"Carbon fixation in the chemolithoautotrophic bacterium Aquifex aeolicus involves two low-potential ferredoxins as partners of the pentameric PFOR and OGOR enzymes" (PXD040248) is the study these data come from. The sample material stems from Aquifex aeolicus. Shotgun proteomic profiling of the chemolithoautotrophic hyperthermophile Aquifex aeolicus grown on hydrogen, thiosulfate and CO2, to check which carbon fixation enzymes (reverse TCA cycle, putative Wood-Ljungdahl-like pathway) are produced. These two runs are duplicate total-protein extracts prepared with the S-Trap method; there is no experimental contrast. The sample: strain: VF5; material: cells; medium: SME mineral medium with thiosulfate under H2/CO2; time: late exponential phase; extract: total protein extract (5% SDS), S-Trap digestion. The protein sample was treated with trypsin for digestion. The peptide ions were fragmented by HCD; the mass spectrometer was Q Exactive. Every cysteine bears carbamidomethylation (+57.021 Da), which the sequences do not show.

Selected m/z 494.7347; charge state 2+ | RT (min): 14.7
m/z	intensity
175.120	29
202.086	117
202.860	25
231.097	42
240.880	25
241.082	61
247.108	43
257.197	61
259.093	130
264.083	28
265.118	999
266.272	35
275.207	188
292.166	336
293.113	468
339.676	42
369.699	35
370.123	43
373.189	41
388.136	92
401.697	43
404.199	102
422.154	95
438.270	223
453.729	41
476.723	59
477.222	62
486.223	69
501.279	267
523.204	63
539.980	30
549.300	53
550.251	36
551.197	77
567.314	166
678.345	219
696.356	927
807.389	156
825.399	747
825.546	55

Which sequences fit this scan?
YEEEYKK
Match confidence: firm, 99%

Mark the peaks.
275.21	y2
438.27	y3
567.31	y4
696.36	y5
825.40	y6
293.11	b2
422.15	b3
551.20	b4
257.20	y2-H2O
549.30	y4-H2O
678.35	y5-H2O
339.68	y5-H2O(2+)
807.39	y6-H2O
404.20	y6-H2O(2+)
265.12	a2
523.20	a4
486.22	precursor-NH3(2+)
231.10	internal EE-CO
241.08	internal EE-H2O
259.09	internal EE
292.17	internal YK
370.12	internal EEE-H2O
388.14	internal EEE
550.25	internal EEYK

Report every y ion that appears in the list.
y2, y3, y4, y5 and y6.

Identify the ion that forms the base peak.
m/z 265.118, ion a2, the first 2 residues (YE), charge 1+, minus CO.